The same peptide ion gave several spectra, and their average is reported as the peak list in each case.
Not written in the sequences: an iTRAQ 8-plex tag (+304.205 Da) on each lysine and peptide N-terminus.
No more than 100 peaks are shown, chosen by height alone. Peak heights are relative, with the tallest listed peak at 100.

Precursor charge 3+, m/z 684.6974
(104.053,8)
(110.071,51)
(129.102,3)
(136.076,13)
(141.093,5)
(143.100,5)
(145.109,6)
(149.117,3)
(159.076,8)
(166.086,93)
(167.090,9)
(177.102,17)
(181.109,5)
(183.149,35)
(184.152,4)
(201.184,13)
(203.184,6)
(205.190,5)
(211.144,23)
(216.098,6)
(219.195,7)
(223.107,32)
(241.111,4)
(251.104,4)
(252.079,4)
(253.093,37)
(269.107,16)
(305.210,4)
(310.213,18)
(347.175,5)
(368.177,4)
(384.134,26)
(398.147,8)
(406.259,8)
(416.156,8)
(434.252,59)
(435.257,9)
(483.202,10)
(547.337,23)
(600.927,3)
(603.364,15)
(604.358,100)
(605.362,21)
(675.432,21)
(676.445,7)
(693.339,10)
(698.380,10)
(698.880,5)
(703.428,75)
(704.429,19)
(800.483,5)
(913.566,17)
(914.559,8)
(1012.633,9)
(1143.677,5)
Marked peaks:
166.086,y1
223.107,y2
434.252,b1
547.337,b2
604.358,b3
703.428,b4
800.483,b5
913.566,b6
1012.633,b7
1143.677,b8
698.380,b10²⁺
406.259,a1
675.432,a4
159.076,internal-TG
183.149,internal-PI-CO
211.144,internal-PI
216.098,internal-TGG
241.111,internal-MH-CO
253.093,internal-HD
269.107,internal-MH
310.213,internal-VPI
368.177,internal-VMH
384.134,internal-MHD
416.156,internal-HDY
483.202,internal-VMHD
693.339,internal-PIVMHD
104.053,imm M
110.071,imm H
136.076,imm Y
305.210,whole tag
167.090,y1 M+1
184.152,internal-PI-CO M+1
435.257,b1 M+1
605.362,b3 M+1
676.445,a4 M+1
698.880,b10²⁺ M+1
704.429,b4 M+1
914.559,b6 M+1
Peptide: ELGVPIVMHDYLTGGF (0.99)
Mods: only the fixed ones; Elemental formula: C88[13C]7H146N21[15N]O26S; Monoisotopic mass: 2051.0705 Da; Explained intensity: 88%; Bond coverage: 11 of 15; Protein: Ribulose bisphosphate carboxylase large chain (rbcL, O03042); Taxon: Arabidopsis thaliana; Stretches of unproven order: H9-D10, Y11-G14

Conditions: Sample origin: Arabidopsis thaliana. Precursors were fragmented using HCD.